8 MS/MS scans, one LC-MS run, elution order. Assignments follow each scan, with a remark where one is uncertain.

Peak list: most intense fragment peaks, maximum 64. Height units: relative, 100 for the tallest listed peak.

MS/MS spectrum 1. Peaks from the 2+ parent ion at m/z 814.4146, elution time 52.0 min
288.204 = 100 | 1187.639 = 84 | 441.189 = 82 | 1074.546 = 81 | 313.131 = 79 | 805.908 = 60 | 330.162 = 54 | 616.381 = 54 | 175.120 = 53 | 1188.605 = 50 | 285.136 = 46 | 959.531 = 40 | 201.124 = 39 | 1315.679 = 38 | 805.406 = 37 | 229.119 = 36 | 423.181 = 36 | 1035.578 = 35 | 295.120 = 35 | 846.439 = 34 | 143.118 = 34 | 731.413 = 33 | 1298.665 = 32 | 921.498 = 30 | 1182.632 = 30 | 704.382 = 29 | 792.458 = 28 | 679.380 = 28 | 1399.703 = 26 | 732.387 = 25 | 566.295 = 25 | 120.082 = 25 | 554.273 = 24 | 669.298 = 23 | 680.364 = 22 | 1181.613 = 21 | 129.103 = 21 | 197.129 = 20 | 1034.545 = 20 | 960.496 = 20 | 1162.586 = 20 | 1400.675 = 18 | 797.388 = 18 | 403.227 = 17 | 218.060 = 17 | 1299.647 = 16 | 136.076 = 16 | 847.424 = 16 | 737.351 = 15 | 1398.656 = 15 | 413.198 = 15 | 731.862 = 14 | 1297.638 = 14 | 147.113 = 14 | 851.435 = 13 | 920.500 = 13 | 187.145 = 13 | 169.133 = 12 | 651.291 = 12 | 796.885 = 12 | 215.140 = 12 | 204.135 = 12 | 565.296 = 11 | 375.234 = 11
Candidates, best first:
  [Formyl]-FHQLDIDDLQSIR (0.85)
Mods: formylation on the N-terminus; Molecular formula: C71H110N20O24; Monoisotopic mass: 1626.8002 Da; Residues the ladder does not order: F1-H2, L9-Q10
Marked peaks: {"imm F": 120.082, "y1": 175.120, "int. SI": 201.124, "int. LD": 229.119, "a2": 285.136, "y2": 288.204, "b2-H2O": 295.120, "b2": 313.131, "y3": 375.234, "a3": 413.198, "b3-H2O": 423.181, "b3": 441.189, "b4": 554.273, "y5": 616.381, "b5-H2O": 651.291, "b5": 669.298, "y6": 731.413, "precursor-H2O^2": 805.406, "precursor-NH3^2": 805.908, "y7": 846.439, "y8": 959.531, "y9": 1074.546, "y10": 1187.639, "y11-NH3": 1298.665, "y11": 1315.679}

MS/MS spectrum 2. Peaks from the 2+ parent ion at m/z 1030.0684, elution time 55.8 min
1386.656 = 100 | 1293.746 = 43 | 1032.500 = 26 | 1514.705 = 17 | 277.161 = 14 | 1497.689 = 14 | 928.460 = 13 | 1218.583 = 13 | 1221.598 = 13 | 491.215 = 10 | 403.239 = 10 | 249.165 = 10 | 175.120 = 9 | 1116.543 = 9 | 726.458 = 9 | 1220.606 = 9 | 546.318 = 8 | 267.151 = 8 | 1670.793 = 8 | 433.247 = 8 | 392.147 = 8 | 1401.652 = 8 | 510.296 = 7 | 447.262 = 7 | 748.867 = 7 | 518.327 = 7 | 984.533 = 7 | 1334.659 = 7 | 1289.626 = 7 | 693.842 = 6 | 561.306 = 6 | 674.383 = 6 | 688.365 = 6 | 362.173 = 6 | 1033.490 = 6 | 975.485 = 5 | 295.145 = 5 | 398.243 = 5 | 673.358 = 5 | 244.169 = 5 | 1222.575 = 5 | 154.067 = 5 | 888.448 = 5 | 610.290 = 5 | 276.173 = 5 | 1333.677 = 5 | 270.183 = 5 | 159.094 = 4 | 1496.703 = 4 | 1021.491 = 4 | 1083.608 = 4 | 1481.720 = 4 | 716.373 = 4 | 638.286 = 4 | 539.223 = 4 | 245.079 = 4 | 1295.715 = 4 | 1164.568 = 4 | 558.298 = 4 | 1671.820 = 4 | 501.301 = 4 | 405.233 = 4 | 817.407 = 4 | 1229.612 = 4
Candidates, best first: unassigned

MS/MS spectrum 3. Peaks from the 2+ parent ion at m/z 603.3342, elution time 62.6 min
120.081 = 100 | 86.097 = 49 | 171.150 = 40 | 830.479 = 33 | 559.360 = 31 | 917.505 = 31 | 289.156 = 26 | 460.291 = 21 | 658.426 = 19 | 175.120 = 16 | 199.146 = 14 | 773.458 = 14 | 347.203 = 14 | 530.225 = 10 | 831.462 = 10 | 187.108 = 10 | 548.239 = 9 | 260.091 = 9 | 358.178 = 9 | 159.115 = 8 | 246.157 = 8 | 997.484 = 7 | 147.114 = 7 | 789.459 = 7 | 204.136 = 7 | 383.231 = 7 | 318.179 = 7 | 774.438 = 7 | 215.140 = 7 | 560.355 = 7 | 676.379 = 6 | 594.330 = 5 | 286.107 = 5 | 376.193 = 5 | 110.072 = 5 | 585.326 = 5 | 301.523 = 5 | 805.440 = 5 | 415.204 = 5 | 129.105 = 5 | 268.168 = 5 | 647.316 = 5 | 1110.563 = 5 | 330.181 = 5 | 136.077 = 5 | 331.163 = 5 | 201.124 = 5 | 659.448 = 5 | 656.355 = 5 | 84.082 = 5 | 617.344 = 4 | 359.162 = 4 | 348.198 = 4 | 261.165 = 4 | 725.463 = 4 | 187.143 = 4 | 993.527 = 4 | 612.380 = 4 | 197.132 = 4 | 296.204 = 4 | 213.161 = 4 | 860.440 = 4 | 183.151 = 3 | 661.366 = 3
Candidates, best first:
  [Formyl]-LFSGDVVLTAR (0.85)
Mods: formylation on the N-terminus; Molecular formula: C54H88N14O17; Monoisotopic mass: 1204.6452 Da; Residues the ladder does not order: L1-F2
Marked peaks: {"imm L/I": 86.097, "imm F": 120.081, "int. VV-CO": 171.150, "y1": 175.120, "int. VV": 199.146, "int. VL": 213.161, "int. LT": 215.140, "y2": 246.157, "int. SGD": 260.091, "a2": 261.165, "b2": 289.156, "y3-NH3": 330.181, "y3": 347.203, "a3": 348.198, "b3-H2O": 358.178, "int. SGDV": 359.162, "b3": 376.193, "b4-H2O": 415.204, "y4": 460.291, "b5-H2O": 530.225, "b5": 548.239, "y5": 559.360, "precursor-H2O^2": 594.330, "y6": 658.426, "y7": 773.458, "y8": 830.479, "y9": 917.505}

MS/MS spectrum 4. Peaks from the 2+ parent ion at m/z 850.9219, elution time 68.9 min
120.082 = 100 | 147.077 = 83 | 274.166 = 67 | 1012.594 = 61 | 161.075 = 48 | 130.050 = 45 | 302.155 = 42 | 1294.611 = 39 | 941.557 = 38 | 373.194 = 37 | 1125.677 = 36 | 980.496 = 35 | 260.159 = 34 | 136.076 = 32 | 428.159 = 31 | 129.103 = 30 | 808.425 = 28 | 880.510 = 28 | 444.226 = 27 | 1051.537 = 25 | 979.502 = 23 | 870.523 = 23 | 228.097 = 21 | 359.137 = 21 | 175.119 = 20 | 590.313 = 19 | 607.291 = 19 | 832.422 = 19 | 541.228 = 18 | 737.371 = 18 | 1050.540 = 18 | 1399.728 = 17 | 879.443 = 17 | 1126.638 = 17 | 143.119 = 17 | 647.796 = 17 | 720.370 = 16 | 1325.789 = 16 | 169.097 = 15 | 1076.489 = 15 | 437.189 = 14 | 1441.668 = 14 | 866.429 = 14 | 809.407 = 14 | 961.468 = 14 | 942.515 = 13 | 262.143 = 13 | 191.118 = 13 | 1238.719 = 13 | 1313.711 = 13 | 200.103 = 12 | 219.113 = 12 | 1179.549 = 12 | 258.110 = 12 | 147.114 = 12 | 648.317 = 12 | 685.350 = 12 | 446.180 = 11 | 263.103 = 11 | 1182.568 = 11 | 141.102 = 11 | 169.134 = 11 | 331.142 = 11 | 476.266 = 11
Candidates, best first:
  FADEFNK[Methyl]LAEDFLQ (0.50)
  FADE[Methyl]FNKLAEDFLQ (0.20)
  FAD[Methyl]EFNKLAEDFLQ (0.15)
The fragments leave the site open.
Marked peaks, taking the likeliest candidate: {"imm F": 120.082, "y1-NH3": 130.050, "y1": 147.077, "a2": 191.118, "b2": 219.113, "y2": 260.159, "b11^2": 647.796, "b8-H2O": 961.468, "b8": 979.502, "b9": 1050.540, "b10": 1179.549, "b11": 1294.611, "b12": 1441.668}

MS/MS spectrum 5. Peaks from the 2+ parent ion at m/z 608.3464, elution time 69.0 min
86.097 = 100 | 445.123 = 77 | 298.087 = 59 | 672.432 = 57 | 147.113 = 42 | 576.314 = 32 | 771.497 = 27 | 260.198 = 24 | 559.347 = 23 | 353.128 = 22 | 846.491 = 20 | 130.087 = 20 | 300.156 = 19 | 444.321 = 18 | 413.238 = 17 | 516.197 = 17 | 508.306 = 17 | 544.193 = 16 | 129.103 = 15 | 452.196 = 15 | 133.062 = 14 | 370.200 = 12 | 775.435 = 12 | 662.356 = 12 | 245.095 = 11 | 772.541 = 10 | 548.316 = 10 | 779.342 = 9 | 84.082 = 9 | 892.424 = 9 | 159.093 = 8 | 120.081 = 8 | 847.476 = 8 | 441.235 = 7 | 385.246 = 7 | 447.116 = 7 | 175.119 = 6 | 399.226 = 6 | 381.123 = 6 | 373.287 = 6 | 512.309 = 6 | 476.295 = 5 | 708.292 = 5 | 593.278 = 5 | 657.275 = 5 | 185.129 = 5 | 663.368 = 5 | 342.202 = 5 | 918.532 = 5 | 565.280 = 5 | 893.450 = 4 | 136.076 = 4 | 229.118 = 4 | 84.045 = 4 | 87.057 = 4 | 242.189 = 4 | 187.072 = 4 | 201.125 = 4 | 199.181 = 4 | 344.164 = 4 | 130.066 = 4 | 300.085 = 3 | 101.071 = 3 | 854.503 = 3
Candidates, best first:
  [Formyl]-DIIALNPLYR (0.30)
Marked peaks: {"imm L/I": 86.097, "imm N": 87.057, "imm Y": 136.076, "y1": 175.119, "a2": 229.118, "a3": 342.202, "b3": 370.200, "a4": 413.238, "b4": 441.235, "y4": 548.316, "y5": 662.356, "y6": 775.435, "y7": 846.491}

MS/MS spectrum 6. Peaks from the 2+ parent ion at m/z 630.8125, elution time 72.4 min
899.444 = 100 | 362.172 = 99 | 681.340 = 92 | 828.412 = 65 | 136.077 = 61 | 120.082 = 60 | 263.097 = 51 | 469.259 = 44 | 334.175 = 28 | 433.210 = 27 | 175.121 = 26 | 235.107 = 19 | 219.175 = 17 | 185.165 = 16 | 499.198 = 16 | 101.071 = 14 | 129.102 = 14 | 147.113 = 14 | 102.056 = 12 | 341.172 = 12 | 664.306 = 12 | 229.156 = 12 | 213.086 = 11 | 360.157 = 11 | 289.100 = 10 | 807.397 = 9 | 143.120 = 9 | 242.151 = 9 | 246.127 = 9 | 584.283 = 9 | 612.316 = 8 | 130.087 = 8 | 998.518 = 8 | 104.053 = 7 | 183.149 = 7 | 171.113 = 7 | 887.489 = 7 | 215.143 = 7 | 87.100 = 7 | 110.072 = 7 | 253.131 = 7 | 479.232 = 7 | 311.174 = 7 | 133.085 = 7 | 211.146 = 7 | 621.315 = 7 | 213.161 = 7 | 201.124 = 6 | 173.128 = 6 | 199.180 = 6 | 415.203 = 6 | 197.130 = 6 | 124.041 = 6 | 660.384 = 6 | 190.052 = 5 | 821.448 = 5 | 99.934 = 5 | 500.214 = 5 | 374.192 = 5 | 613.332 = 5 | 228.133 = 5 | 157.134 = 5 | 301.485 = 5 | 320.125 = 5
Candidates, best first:
  [Formyl]-AYVAFPDFFR (0.85)
Mods: formylation on the N-terminus; Molecular formula: C63H81N13O15; Monoisotopic mass: 1259.5975 Da; Residues the ladder does not order: A1-Y2
Marked peaks: {"imm F": 120.082, "imm Y": 136.077, "int. VA-CO": 143.120, "int. VA": 171.113, "y1": 175.121, "int. PD": 213.086, "a2": 235.107, "b2": 263.097, "a3": 334.175, "y5^2": 341.172, "int. FPD": 360.157, "b3": 362.172, "b4-H2O": 415.203, "b4": 433.210, "y3": 469.259, "y4": 584.283, "y5-NH3": 664.306, "y5": 681.340, "y6": 828.412, "y7": 899.444, "y8": 998.518}

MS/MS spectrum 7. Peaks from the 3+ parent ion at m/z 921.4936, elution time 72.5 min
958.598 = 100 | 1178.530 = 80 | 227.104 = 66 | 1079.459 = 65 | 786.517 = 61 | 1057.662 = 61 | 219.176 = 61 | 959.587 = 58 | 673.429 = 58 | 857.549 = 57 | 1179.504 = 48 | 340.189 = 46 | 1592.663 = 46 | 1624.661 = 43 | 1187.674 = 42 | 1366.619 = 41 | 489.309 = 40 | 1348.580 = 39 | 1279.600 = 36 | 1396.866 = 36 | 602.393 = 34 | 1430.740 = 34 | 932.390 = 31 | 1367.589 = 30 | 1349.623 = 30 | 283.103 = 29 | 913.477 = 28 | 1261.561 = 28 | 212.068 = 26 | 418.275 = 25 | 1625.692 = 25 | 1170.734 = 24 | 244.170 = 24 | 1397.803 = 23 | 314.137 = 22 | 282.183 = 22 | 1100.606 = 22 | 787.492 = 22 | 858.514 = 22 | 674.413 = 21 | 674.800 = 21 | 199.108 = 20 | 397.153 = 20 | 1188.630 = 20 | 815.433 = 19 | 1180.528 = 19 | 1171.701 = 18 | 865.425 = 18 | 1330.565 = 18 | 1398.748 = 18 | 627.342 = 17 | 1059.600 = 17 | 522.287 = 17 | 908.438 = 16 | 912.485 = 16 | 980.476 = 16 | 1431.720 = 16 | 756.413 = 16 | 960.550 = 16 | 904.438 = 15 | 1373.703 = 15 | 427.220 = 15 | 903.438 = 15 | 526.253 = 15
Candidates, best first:
  ND[Dehydrated]ANPETHAFVTSPEIVTALAIAGTLK (0.85)
Mods: dehydration on D2; Molecular formula: C123H196N32O40; Monoisotopic mass: 2761.4287 Da; Residues the ladder does not order: N1-D2, P5-A9, P14-E15, G24-K27
Marked peaks: {"int. PE-CO": 199.108, "b2": 212.068, "int. PE": 227.104, "b3": 283.103, "int. SPE": 314.137, "int. PEI": 340.189, "b4": 397.153, "y4": 418.275, "int. SPEI": 427.220, "y5": 489.309, "y6": 602.393, "y7": 673.429, "b13-H2O^2": 674.800, "y8": 786.517, "y9": 857.549, "b9": 932.390, "y10": 958.598, "b19-NH3^2": 980.476, "y11": 1057.662, "b10": 1079.459, "y12": 1170.734, "b11": 1178.530, "b12-H2O": 1261.561, "b12": 1279.600, "b13-H2O": 1348.580, "b13": 1366.619, "y14": 1396.866}

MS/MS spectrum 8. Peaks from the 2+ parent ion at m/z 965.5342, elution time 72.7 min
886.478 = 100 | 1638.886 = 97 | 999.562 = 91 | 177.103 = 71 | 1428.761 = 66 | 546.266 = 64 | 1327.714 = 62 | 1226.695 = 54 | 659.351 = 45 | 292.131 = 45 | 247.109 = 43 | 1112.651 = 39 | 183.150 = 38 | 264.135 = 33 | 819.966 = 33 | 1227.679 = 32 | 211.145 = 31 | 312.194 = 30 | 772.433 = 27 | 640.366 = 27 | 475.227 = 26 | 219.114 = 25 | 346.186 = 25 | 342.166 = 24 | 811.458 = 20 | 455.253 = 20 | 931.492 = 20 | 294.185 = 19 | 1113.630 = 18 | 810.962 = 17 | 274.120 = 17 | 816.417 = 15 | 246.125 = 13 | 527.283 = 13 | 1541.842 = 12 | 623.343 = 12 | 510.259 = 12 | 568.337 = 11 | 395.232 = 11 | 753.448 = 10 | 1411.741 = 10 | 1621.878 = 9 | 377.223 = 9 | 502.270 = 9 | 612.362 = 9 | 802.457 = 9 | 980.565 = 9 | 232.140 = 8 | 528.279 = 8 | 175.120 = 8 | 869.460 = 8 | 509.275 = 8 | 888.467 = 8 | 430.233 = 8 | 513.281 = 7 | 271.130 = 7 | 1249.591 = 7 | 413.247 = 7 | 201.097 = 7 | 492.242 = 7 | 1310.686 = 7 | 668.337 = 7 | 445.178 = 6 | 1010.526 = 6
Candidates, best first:
  [Carbamidomethyl]-FSPLTTNLINLLAENGR (0.70)
Marked peaks: {"y1": 175.120, "a1": 177.103, "int. PL-CO": 183.150, "int. PL": 211.145, "y2": 232.140, "a2": 264.135, "b2-H2O": 274.120, "b2": 292.131, "int. PLT-H2O": 294.185, "int. PLT": 312.194, "y3": 346.186, "int. LTTN": 430.233, "y4": 475.227, "b4": 502.270, "int. PLTTN": 527.283, "y5": 546.266, "int. PLTTNL": 640.366, "y6": 659.351, "y7": 772.433, "y15-H2O^2": 810.962, "y15-NH3^2": 811.458, "y15^2": 819.966, "y8-NH3": 869.460, "y8": 886.478, "b8": 931.492, "y9": 999.562, "y10": 1112.651, "y11": 1226.695, "y15-NH3": 1621.878}

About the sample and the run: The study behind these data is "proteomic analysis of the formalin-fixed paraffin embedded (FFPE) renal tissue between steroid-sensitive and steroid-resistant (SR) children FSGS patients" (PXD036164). Species of origin: Homo sapiens. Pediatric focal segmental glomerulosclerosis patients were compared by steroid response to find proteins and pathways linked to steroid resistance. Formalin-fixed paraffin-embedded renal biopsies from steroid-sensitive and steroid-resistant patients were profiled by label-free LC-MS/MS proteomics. Recorded for this sample: material: kidney biopsy, formalin-fixed paraffin-embedded; clinical group: focal segmental glomerulosclerosis (children). The proteins underwent trypsin digestion. Instrument: Q Exactive HF (fragmentation by HCD).